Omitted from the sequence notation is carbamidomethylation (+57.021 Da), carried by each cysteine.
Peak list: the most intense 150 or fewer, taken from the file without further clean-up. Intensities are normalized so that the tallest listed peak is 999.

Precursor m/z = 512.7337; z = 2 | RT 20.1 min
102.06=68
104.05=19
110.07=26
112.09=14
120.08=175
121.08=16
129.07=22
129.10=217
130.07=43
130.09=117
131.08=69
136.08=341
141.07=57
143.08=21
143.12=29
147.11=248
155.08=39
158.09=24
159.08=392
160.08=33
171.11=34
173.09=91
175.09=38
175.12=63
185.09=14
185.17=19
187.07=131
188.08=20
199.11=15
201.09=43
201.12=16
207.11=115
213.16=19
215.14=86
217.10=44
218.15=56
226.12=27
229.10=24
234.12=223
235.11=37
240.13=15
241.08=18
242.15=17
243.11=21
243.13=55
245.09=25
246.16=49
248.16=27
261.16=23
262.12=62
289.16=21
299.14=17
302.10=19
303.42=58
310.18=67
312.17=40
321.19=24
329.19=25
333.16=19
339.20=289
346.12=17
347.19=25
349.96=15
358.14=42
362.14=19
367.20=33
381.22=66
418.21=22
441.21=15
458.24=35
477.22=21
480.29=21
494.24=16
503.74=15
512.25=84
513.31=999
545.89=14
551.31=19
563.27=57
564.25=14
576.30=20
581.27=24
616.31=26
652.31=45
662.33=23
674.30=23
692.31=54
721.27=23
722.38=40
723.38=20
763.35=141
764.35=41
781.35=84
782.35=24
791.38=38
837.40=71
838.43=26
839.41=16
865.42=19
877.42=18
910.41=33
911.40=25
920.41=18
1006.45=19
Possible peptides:
1) NFAESEEAK 99%
PTMs: none
Theoretical neutral mass: 1023.4509 Da
Error: +1.9 ppm
Matched intensity: 25%
Backbone bonds with an ion: 6 of 8
Neutral mass: 1023.453 Da
Specificity: one end was not made by the enzyme
Interpreted peaks: y1 (147.11), y2 (218.15), y3 (347.19), y5 (563.27), y6 (692.31), y7 (763.35), b2 (262.12), b3 (333.16), y1-H2O (129.10), y1-NH3 (130.09), y2-NH3 (201.12), y6-H2O (674.30), b2-NH3 (245.09), a2 (234.12), internal ESE (346.12), imm E (102.06), imm F (120.08), imm F iso1 (121.08), y7 iso1 (764.35)

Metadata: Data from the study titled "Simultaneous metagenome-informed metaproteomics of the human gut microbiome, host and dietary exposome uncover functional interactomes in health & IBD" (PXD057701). Species in the dataset: Homo sapiens and Mus musculus. Proteins were subjected to digestion with trypsin. Dissociation method: HCD.